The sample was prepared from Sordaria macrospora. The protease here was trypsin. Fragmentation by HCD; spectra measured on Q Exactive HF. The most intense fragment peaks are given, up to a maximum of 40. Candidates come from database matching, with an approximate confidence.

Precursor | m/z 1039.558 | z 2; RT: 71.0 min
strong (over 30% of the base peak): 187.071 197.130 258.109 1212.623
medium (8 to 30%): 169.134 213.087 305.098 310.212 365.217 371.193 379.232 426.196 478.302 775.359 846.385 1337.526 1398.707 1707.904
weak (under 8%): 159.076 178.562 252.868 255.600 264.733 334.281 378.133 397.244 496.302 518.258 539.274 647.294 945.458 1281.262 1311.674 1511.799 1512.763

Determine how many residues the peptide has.
Length: 22 residues.

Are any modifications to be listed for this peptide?
Negative.

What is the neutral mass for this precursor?
2077.101 Da, which is the difference m/z − 1.00728 multiplied by 2.

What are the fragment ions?
518.258: y5; 647.294: y6 +E; 775.359: y8 +GA; 846.385: y9 +A; 945.458: y10 +V; 1212.623: y13 +PVA; 1311.674: y14 +V; 1398.707: y15 +S; 1511.799: y16 +I; 1707.904: y18 +PV; 187.071: b2 +DA; 258.109: b3 +A; 371.193: b4 +L; 159.076: a2; 169.134: PV-CO internal; 197.130: PV internal; 310.212: LPV internal; 397.244: PVIS internal

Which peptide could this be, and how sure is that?
DAALPVISVPVAVAGAEGGEQK
Chance of being right: 0.99

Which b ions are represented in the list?
b2, b3 and b4.